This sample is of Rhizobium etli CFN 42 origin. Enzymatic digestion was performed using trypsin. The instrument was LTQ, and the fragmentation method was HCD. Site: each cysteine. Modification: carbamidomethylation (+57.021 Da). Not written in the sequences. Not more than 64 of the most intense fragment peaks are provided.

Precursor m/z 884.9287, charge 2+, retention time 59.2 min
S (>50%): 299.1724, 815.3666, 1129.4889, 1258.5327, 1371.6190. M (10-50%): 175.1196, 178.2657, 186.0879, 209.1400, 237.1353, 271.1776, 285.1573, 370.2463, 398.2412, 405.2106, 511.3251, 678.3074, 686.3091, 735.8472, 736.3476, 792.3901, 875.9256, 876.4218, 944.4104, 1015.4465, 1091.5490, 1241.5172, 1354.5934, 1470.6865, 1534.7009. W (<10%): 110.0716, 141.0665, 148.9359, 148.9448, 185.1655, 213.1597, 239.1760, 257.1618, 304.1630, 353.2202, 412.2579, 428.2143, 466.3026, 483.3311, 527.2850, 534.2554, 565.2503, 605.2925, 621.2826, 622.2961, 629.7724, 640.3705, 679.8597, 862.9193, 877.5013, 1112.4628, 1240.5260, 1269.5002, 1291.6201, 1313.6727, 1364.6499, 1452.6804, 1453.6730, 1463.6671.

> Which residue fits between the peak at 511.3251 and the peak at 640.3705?
Between the peaks lies a gap of 129.0454, matching glutamate (E), for which the residue mass is 129.0426.

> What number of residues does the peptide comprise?
17 amino acid residues.

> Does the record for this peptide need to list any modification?
No modifications to list.

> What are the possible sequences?
1. GGAIVLENAEHGSETER [firm]

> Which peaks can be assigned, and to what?
* 1371.62 = y12
* 1258.53 = y11
* 299.17 = b4
* 1129.49 = y10
* 815.37 = y7
* 271.18 = a4
* 398.24 = b5
* 678.31 = y6
* 1470.69 = y13
* 370.25 = a5
* 944.41 = y8
* 876.42 = precursor-NH3^2
* 736.35 = y13^2+i
* 1015.45 = y9
* 735.85 = y13^2
* 686.31 = y12^2
* 175.12 = y1
* 186.09 = b3
* 511.33 = b6
* 792.39 = y14^2
* 405.21 = y3
* 1241.52 = y11-NH3
* 875.93 = precursor-H2O^2
* 1091.55 = b11
* 1354.59 = y12-NH3
* 640.37 = b7
* 1112.46 = y10-NH3
* 1240.53 = y11-H2O
* 483.33 = a6
* 629.77 = y11^2
* 534.26 = y4
* 565.25 = y10^2
* 621.28 = y5
* 110.07 = imm. H
* 213.16 = int(IV)
* 1364.65 = b14
* 1453.67 = y13-NH3
* 428.21 = int(LENA)
* 185.17 = int(IV-CO)
* 304.16 = y2
* 1452.68 = y13-H2O

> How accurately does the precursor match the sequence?
Computed m/z 884.9267, giving +2.3 ppm error.

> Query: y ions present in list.
y1, y2, y3, y4, y5, y6, y7, y8, y9, y10, y11, y12, y13 and y14.